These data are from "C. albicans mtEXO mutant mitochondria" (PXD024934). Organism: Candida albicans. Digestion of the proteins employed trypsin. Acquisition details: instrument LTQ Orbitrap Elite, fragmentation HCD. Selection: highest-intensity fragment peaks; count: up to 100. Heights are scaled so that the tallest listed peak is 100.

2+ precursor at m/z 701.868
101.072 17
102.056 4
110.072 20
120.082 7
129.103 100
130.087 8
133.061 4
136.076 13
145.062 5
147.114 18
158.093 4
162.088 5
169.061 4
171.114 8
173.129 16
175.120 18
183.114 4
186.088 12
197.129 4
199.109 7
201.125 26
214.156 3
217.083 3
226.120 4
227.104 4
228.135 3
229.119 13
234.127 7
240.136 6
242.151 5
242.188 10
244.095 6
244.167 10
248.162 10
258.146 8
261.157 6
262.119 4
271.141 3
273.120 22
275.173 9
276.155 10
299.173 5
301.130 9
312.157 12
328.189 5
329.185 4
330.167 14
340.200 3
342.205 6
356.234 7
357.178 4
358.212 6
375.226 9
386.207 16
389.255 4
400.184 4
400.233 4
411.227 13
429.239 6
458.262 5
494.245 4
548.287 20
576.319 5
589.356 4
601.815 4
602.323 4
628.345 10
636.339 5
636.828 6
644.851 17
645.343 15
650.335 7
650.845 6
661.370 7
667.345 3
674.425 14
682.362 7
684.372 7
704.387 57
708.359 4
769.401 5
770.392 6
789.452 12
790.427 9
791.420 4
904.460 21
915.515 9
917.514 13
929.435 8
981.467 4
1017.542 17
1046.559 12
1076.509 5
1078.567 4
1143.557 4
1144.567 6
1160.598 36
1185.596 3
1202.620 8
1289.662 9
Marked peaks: 147.11 y1 +K, 248.16 y2 +T, 411.23 y3 +Y, 548.29 y4 +H, 661.37 y5 +I, 904.46 y7 +NE, 1017.54 y8 +I, 1202.62 y10 +GQ, 601.82 y10^2, 1289.66 y11 +S, 201.13 b2 +IS, 258.15 b3 +G, 386.21 b4 +Q, 129.10 y1-H2O, 130.09 y1-NH3, 1185.60 y10-NH3, 183.11 b2-H2O, 240.14 b3-H2O, 173.13 a2, 358.21 a4, 273.12 internal SGQ, 299.17 internal GQI, 357.18 internal INE, 101.07 immonium Q, 102.06 immonium E, 110.07 immonium H, 136.08 immonium Y
Proposed sequence: ISGQINEIHYTK (0.90)
Modifications: none
Elemental formula: C62H99N17O20
Theoretical neutral mass: 1401.7252 Da
Cleavages seen: 10 of 11
From protein: Superoxide dismutase [Mn], mitochondrial (SOD2, O13401)
Protein positions: 52-63
Species: Candida albicans
Neutral mass: 1401.721 Da
Termini: one end was not made by the enzyme
Residues whose order the peaks leave open: N6-E7